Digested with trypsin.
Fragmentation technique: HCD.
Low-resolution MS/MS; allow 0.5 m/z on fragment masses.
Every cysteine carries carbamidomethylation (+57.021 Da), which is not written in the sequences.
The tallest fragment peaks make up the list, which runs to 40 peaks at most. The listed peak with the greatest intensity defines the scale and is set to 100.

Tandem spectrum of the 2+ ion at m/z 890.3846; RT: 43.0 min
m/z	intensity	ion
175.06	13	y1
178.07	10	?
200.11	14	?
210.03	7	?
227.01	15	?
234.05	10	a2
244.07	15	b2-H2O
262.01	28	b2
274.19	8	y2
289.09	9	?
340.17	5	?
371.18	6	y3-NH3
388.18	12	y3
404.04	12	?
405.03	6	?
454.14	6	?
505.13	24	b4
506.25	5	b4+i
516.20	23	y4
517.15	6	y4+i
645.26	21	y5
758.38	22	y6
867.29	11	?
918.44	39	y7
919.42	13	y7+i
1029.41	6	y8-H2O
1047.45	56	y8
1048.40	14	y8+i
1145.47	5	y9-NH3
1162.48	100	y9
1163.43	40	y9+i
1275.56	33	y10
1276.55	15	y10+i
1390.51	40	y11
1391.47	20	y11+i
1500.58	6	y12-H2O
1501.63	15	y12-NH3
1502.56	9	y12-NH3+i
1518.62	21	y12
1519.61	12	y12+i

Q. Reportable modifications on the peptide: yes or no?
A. The answer is no.

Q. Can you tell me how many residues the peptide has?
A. 14 residues.

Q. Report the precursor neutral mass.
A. (m/z − 1.00728) × 2 = 1778.755 Da.

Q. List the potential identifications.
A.
* TCQDIDECLEQNVR, 99%

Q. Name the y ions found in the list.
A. y1, y2, y3, y4, y5, y6, y7, y8, y9, y10, y11 and y12.